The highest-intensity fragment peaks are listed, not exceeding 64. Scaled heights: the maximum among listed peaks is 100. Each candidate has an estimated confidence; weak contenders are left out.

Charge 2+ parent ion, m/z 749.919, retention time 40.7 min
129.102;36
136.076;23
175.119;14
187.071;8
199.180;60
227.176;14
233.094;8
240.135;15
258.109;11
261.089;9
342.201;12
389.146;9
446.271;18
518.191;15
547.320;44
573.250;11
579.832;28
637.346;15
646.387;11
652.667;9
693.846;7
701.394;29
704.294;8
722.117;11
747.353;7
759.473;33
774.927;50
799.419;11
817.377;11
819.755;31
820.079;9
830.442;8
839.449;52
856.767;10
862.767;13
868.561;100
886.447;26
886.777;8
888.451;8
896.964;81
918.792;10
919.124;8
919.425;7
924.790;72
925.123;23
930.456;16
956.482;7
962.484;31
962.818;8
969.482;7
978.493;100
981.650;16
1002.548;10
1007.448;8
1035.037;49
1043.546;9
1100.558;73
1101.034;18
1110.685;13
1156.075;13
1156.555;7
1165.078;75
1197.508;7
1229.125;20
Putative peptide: MEQELPLLVVATR, probability 90%
PTMs: none
Formula: C66H115N17O20S
Calculated monoisotopic mass: 1497.8225 Da
Bond coverage: 6 of 12
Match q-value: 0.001
Species: Akkermansia muciniphila
Precursor neutral mass: 1497.823 Da
Specificity: one end was not made by the enzyme
Residues whose order the peaks leave open: M1-E2, P6-V9, V10-T12
Fragment annotation: y1 175.119, a2 233.094, b2 261.089, b3 389.146, y4 446.271, b4 518.191, y8 868.561, y9 981.650, y10 1110.685

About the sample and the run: The biological material was derived from Akkermansia muciniphila ATCC BAA-835. The sample: strain: MucT (ATCC BAA-835); material: cells; medium: basal medium; treatment: vehicle control; time: 21 h. The peptides come from proteins digested with trypsin. The peptide ions were fragmented by HCD; the mass spectrometer was Orbitrap Exploris 480.